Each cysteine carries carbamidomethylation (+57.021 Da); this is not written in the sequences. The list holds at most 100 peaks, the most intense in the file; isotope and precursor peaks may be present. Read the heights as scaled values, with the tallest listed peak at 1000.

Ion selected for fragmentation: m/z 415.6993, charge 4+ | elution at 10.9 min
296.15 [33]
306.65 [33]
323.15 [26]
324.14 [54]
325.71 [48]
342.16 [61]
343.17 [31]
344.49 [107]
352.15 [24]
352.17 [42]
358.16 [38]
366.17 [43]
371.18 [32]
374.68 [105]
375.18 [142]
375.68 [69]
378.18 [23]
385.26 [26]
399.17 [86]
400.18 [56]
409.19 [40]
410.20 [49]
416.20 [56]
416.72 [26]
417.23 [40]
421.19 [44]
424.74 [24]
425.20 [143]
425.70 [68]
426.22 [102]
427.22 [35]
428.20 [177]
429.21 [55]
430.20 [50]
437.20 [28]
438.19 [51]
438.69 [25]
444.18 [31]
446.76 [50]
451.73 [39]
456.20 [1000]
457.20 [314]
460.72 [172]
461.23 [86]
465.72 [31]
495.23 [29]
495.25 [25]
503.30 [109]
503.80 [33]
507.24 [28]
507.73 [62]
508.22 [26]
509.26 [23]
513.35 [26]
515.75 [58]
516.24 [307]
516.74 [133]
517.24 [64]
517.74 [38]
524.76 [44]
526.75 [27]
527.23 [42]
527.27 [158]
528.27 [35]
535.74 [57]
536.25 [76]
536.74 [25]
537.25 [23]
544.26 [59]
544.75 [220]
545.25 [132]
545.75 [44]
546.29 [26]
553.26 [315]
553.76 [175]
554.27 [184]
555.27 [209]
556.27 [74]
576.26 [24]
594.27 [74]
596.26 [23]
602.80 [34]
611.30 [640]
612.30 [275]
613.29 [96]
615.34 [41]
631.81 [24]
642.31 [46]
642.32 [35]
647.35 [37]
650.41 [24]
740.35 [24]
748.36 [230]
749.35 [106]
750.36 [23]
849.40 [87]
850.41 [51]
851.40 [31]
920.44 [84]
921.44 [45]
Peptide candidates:
1) HGFGGVGQATHGQHNR (very high, 99%)
Mods: none | Mass error: -5.6 ppm | Cleavages seen: 10 of 15 | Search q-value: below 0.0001 | Order taken from the database: H1-F3, G12-Q13, H14-R16
Peak labels:
426.22  y3
611.30  y5
748.36  y6
374.68  y6(2+)
849.40  y7
425.20  y7(2+)
920.44  y8
460.72  y8(2+)
524.76  y9(2+)
553.26  y10(2+)
602.80  y11(2+)
342.16  b3
399.17  b4
456.20  b5
555.27  b6
306.65  b7(2+)
740.35  b8
409.19  y3-NH3
366.17  y6-NH3(2+)
451.73  y8-H2O(2+)
515.75  y9-H2O(2+)
544.26  y10-H2O(2+)
324.14  b3-H2O
438.19  b5-H2O
594.27  b7-H2O
516.24  b11-H2O(2+)
544.75  b12-H2O(2+)
371.18  a4
428.20  a5
527.27  a6
323.15  internal HGQ
425.70  y7(2+)+i
427.22  y3+i
429.21  a5+i
457.20  b5+i
461.23  y8(2+)+i
516.74  b11-H2O(2+)+i
517.24  b11-H2O(2+)+2i
517.74  b11-H2O(2+)+3i
528.27  a6+i
545.25  b12-H2O(2+)+i
545.75  b12-H2O(2+)+2i
553.76  y10(2+)+i
556.27  b6+i
612.30  y5+i
850.41  y7+i
921.44  y8+i

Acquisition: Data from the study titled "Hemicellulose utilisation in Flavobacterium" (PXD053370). The biological source of the sample is Flavobacterium sp. F52. Proteins were digested with trypsin. Measured on Orbitrap Fusion.